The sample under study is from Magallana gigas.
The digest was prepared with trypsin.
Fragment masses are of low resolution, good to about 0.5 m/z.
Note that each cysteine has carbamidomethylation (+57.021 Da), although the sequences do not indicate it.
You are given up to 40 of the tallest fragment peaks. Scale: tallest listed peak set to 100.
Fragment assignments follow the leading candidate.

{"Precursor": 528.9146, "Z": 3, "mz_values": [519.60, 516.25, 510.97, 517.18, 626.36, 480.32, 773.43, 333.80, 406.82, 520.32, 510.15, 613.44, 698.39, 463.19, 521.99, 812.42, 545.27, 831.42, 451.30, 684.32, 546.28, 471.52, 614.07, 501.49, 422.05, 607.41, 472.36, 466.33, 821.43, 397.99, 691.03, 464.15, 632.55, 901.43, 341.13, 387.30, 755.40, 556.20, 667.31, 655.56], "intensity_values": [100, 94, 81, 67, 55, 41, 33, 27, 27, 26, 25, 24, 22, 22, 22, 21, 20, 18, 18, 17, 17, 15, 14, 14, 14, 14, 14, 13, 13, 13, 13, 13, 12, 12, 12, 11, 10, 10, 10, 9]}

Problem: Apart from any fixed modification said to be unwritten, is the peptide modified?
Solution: No, nothing to report.

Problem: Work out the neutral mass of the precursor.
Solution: The expression (m/z − 1.00728) × 3 evaluates to 1583.722 Da.

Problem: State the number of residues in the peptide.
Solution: The peptide is 13 residues long.

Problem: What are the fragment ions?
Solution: 463.19 [y_4]; 626.36 [y_5 +Y]; 773.43 [y_6 +F]; 387.30 [y_6^2]; 901.43 [y_7 +Q]; 607.41 [y_10^2 +PSQ]; 556.20 [b_5]; 684.32 [b_6 +Q]; 812.42 [b_7 +Q]; 406.82 [b_7^2]; 480.32 [b_8^2 +F]; 333.80 [b_6-18^2]; 451.30 [y_7^2 or b_4-18]

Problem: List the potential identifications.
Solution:
1) QQDPSQQFYSTQK 0.99

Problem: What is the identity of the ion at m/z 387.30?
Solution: The peak at m/z 387.30 belongs to y_6^2, i.e. the last 6 residues (FYSTQK), charge 2+.

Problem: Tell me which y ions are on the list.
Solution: y4, y5, y6, y7 and y10.

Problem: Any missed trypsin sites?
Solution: None.

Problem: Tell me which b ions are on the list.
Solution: b5, b6, b7 and b8.